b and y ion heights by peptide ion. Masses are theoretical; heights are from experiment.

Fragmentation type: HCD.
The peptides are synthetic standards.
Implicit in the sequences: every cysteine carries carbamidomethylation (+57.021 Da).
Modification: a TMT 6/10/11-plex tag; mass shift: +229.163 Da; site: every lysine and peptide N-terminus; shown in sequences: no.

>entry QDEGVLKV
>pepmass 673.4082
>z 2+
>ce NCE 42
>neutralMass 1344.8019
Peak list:
	358.229 450 = b1
	473.256 1000 = b2
	475.344 500 = y2
	588.428 510 = y3
	602.298 370 = b3
	614.869 230 = b7 2+
	659.320 630 = b4
	687.497 100 = y4
	744.518 220 = y5
	758.388 720 = b5
	871.472 400 = b6
	873.561 300 = y6
	988.588 180 = y7

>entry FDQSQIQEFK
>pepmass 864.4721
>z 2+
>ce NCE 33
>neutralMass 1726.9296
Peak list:
	376.276 520 = y1
	377.239 300 = b1
	492.266 1000 = b2
	523.344 540 = y2
	620.324 290 = b3
	652.387 310 = y3
	707.356 180 = b4
	780.445 430 = y4
	835.415 490 = b5
	893.529 280 = y5
	948.499 310 = b6
	1021.588 100 = y6
	1076.557 210 = b7
	1108.620 210 = y7
	1205.600 300 = b8
	1236.679 360 = y8
	1351.706 160 = y9

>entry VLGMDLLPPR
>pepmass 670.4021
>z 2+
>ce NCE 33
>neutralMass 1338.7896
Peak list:
	175.119 210 = y1
	272.172 60 = y2
	329.239 770 = b1
	369.224 620 = y3
	442.323 320 = b2
	482.309 80 = y4
	499.344 100 = b3
	595.393 1000 = y5
	630.385 120 = b4
	710.420 70 = y6
	745.412 970 = b5
	858.496 420 = b6
	898.482 270 = y8
	971.580 510 = b7
	1011.566 370 = y9

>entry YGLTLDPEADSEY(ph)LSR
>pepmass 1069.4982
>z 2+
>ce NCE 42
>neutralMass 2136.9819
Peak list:
	175.119 620 = y1
	262.151 270 = y2
	375.235 140 = y3
	393.234 660 = b1
	450.255 1000 = b2
	563.339 620 = b3
	618.265 250 = y4
	664.387 560 = b4
	747.307 50 = y5
	777.471 160 = b5
	834.339 700 = y6
	892.498 920 = b6
	949.366 40 = y7
	1020.403 140 = y8
	1118.593 50 = b8
	1246.499 450 = y10
	1304.657 30 = b10

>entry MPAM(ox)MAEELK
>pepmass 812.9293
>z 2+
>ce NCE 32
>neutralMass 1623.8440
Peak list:
	361.211 1000 = b1
	376.276 400 = y1
	458.263 40 = b2
	489.360 220 = y2
	529.301 80 = b3
	618.402 170 = y3
	632.828 150 = y9 2+
	676.336 30 = b4
	747.445 160 = y4
	807.376 30 = b5
	818.482 170 = y5
	878.414 20 = b6
	949.523 130 = y6
	1007.456 20 = b7
	1096.558 30 = y7
	1136.499 50 = b8
	1167.595 20 = y8
	1249.583 50 = b9
	1264.648 250 = y9

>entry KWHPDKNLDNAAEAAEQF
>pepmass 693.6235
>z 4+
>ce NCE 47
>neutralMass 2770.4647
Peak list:
	166.086 780 = y1
	294.145 50 = y2
	294.218 280 = b1 2+
	387.257 350 = b2 2+
	455.787 1000 = b3 2+
	493.973 60 = b6 3+
	504.313 30 = b4 2+
	531.987 160 = b7 3+
	561.827 310 = b5 2+
	569.682 60 = b8 3+
	587.428 560 = b1
	608.024 670 = b9 3+
	646.038 890 = b10 3+
	669.717 240 = b11 3+
	693.397 110 = b12 3+
	736.411 50 = b13 3+
	773.507 170 = b2
	797.477 110 = b7 2+
	910.566 250 = b3
	911.533 170 = b9 2+
	968.554 90 = b10 2+
	1122.646 50 = b5

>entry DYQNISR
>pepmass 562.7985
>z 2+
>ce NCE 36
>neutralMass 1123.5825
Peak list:
	175.119 720 = y1
	262.151 110 = y2
	345.197 370 = b1
	375.235 30 = y3
	489.278 70 = y4
	508.260 250 = b2
	617.337 110 = y5
	636.319 480 = b3
	750.362 1000 = b4
	780.400 810 = y6
	863.446 280 = b5
	950.478 240 = b6

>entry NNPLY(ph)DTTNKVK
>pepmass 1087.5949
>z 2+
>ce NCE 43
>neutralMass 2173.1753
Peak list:
	344.213 950 = b1
	376.276 530 = y1
	458.256 1000 = b2
	475.344 220 = y2
	555.309 270 = b3
	574.874 60 = y6 2+
	668.393 250 = b4
	832.602 140 = y3
	911.423 50 = b5
	946.645 130 = y4
	1026.449 100 = b6
	1148.740 120 = y6
	1263.767 100 = y7

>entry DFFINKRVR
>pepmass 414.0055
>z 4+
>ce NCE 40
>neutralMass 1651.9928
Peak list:
	175.119 480 = y1
	215.648 20 = y3 2+
	263.187 20 = y4 3+
	274.187 110 = y2
	301.201 10 = y5 3+
	338.896 40 = y6 3+
	345.197 970 = b1
	387.919 50 = y7 3+
	394.277 30 = y4 2+
	430.288 170 = y3
	436.942 310 = y8 3+
	451.298 120 = y5 2+
	460.612 40 = b7 3+
	492.266 1000 = b2
	507.840 120 = y6 2+
	581.375 100 = y7 2+
	639.334 500 = b3
	654.909 50 = y8 2+
	752.418 50 = b4

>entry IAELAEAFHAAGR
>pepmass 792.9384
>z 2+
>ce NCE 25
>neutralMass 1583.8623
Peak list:
	175.119 360 = y1
	232.140 220 = y2
	343.254 1000 = b1
	374.215 250 = y4
	414.291 310 = b2
	511.274 200 = y5
	543.334 630 = b3
	641.853 190 = b10 2+
	656.418 360 = b4
	658.342 180 = y6
	727.455 380 = b5
	729.379 450 = y7
	856.498 360 = b6
	858.422 200 = y8
	929.459 330 = y9
	1042.543 330 = y10
	1074.603 130 = b8
	1242.623 590 = y12